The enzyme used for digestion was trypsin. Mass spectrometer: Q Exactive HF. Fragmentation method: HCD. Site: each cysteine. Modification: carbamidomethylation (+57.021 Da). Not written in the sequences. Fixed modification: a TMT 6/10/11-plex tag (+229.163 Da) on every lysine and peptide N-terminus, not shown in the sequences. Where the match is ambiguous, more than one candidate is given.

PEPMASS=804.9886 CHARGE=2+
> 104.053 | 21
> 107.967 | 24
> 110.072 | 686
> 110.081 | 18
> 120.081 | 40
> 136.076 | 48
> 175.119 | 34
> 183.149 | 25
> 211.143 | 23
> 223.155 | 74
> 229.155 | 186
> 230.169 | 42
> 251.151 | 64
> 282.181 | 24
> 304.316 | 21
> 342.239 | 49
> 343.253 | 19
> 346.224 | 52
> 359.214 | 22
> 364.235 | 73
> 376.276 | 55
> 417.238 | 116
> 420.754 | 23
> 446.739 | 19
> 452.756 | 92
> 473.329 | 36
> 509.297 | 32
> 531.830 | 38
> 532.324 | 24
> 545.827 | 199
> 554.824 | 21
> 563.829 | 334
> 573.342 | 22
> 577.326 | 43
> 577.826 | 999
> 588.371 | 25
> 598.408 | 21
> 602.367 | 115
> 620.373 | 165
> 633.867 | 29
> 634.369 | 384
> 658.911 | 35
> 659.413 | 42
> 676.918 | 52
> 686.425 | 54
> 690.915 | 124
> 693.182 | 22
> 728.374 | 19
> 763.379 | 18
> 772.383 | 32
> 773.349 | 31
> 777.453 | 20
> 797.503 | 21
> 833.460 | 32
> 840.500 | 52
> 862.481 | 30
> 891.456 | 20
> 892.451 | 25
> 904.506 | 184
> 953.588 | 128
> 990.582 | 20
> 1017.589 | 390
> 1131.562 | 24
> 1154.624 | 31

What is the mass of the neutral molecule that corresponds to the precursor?
Subtract 1.00728 from the m/z and multiply the result by 2: 1607.963 Da.

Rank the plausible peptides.
ELTLM[+15.9949]ALHIIPL
Assignment confidence: confident, 99%

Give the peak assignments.
m/z 577.826: b8++
m/z 110.072: imm H
m/z 1017.589: b7+
m/z 634.369: b9++
m/z 229.155: y2+
m/z 904.506: b6+
m/z 953.588: b7-CH4SO+
m/z 690.915: b10++
m/z 223.155: int. LH-CO
m/z 364.235: int. LHI
m/z 251.151: int. LH
m/z 686.425: b4+
m/z 840.500: b6-CH4SO+
m/z 342.239: y3+
m/z 230.169: cleaved tag
m/z 833.460: b5+
m/z 211.143: y2-H2O+
m/z 573.342: b3+
m/z 359.214: b1+
m/z 104.053: imm M

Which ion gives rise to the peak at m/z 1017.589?
At m/z 1017.589 the ion is b7+, which denotes the first 7 residues (ELTLMAL), charge 1+.